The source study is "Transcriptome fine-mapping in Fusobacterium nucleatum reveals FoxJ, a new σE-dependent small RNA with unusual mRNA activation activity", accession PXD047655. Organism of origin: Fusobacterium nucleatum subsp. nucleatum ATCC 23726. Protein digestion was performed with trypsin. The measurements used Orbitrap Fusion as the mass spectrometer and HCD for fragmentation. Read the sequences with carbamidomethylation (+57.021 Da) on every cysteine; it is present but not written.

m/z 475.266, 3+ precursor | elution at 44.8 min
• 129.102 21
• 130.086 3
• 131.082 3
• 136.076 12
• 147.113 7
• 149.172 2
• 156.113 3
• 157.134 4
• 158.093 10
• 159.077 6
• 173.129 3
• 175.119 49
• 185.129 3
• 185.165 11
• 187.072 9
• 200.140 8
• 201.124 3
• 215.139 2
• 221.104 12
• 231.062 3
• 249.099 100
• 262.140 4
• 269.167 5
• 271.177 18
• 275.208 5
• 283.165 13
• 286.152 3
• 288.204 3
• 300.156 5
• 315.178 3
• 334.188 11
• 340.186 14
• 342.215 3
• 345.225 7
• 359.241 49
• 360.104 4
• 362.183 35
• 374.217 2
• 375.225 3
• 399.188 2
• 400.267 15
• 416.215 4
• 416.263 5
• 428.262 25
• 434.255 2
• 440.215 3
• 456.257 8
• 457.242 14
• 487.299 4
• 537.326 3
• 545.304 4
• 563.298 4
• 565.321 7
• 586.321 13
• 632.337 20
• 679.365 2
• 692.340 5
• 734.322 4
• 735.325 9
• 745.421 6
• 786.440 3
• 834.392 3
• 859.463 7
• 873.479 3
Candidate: RASLHNISEIQR, 99%
Modifications: none
Chemical formula: C59H102N22O19
Calculated monoisotopic mass: 1422.7692 Da
Intensity explained: 29%
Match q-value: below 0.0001
From protein: DNA ligase (ligA, Q8RI94)
Location: 375-386
Observed mass: 1422.776 Da
Assigned peaks:
- y1, 175.119
- y3, 416.263
- y4, 545.304
- y5, 632.337
- y6, 745.421
- y7, 859.463
- b3, 315.178
- b3(2+), 158.093
- b4, 428.262
- b5, 565.321
- b5(2+), 283.165
- b6, 679.365
- b6(2+), 340.186
- y2-17, 286.152
- a4, 400.267
- a5, 537.326